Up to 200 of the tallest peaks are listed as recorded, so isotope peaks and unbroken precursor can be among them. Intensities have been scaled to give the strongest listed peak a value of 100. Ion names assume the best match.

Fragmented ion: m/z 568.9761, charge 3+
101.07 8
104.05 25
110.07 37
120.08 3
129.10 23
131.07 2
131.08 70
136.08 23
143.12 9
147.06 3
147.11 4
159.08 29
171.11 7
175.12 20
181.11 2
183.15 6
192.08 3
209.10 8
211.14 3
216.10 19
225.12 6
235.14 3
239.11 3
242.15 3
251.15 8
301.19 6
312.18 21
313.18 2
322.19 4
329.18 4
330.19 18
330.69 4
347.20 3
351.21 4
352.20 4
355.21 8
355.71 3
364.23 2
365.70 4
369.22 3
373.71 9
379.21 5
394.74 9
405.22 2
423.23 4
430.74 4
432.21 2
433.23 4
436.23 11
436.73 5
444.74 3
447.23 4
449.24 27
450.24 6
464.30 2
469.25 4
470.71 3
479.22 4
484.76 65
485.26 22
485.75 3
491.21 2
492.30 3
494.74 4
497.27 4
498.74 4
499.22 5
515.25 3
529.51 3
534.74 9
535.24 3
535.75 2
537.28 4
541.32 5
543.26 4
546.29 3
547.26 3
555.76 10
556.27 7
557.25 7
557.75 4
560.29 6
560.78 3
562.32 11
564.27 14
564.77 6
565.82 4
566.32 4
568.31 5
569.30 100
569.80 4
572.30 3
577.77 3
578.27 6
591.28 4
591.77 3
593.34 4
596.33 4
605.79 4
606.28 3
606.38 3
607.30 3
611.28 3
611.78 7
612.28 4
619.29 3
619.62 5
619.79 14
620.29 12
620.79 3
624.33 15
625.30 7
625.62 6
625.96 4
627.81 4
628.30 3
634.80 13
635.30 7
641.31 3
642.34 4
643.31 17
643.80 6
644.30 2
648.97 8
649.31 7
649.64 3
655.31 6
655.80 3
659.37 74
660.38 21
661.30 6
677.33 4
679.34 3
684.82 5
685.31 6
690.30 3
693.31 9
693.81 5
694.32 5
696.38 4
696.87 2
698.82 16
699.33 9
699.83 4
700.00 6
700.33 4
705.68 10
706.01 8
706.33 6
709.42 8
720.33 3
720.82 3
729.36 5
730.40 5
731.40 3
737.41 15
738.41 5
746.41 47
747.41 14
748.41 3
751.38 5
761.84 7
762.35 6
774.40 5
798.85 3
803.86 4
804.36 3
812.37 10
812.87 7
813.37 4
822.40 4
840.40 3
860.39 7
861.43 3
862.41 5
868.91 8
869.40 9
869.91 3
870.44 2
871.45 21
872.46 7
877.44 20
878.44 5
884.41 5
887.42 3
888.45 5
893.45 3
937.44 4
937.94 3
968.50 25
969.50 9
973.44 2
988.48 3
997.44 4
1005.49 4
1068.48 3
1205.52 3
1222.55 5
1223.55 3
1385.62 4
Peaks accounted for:
147.11,y1
546.29,y5
661.30,y6
774.40,y7
871.45,y8
436.23,y8^2
968.50,y9
484.76,y9^2
624.33,b5
737.41,b6
129.10,y1-18
643.31,y6-18
607.30,b5-17
596.33,a5
709.42,a6
364.23,internal LHI
423.23,internal PPLD
101.07,imm(Q)
104.05,imm(M)
110.07,imm(H)
436.73,y8^2 13C
485.26,y9^2 13C
872.46,y8 13C
969.50,y9 13C
Hits: {"MNKLHIPPLDEQAAK": "90%"}
Molecular formula: C75H125N21O22S
Calculated monoisotopic mass: 1703.9029 Da
Mass error: +2.1 ppm
Matched intensity: 21%
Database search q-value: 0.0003
Source protein: Nicotinate-nucleotide--dimethylbenzimidazole phosphoribosyltransferase (cobT, B2UM55)
Protein positions: 1-15
Taxon: Akkermansia muciniphila
Observed mass: 1703.906 Da
Stretches of unproven order: M1-H5, E11-A14
Apparently also in the isolation window: SAGLAHLTHYCNQMSPLHHR (4+), giving b2 159.08, y1 175.12, b3 216.10, y2 312.18, b4 329.18, y3 449.24, b6 537.28, y4 562.32, y5 659.37, y6 746.41, y7 877.44, y10 1222.55, y11 1385.62

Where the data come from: The material is from Akkermansia muciniphila ATCC BAA-835. Sample details: strain: MucT (ATCC BAA-835); material: cells; medium: basal medium; treatment: vehicle control; time: 12 h. Proteolytic enzyme: trypsin. Acquired on Orbitrap Exploris 480 with HCD.